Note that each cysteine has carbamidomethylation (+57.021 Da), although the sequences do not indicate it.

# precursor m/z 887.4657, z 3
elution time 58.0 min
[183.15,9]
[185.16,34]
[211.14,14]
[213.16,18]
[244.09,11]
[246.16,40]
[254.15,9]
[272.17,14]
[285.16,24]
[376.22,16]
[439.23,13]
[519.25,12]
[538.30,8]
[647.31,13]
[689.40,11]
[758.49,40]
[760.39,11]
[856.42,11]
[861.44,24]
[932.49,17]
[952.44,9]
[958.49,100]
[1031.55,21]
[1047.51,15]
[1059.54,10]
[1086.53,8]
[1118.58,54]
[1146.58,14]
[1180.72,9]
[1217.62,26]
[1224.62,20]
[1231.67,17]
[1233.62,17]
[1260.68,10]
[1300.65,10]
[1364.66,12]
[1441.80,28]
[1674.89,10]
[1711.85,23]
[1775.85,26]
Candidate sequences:
1. LVYLLRPPVESCSSTPTLQTGDAR	99%
Mods: only the fixed ones
Molecular formula: C115H190N32O38S
Calculated monoisotopic mass: 2659.3640 Da
Precursor error: +4.3 ppm
Share of listed intensity explained: 47%
Bond coverage: 12 of 23
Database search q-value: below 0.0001
Protein match: Golgi associated RAB2 interactor family member 3 (GARIN3, A0AC11CAZ1)
Residues: 171-194
Observed mass: 2659.375 Da
Residues the ladder does not order: L1-V2, L5-R6, P7-S13, T20-D22, A23-R24
Fragment annotation: a2 = 185.16; b2 = 213.16; internal GDA = 244.09; y2 = 246.16; b3 = 376.22; y5 = 519.25; y6 = 647.31; b6 = 758.49; y7 = 760.39; y8 = 861.44; y9 = 958.49; y10 = 1059.54; y20(2+) = 1086.53; y11 = 1146.58; y22(2+) = 1224.62

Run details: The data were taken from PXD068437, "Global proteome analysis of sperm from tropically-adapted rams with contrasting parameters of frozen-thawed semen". Sample origin: Ovis aries. Recorded for this sample: strain: hair sheep. Enzymatic digestion was performed using trypsin. Measurements were performed with Q Exactive Plus as the instrument.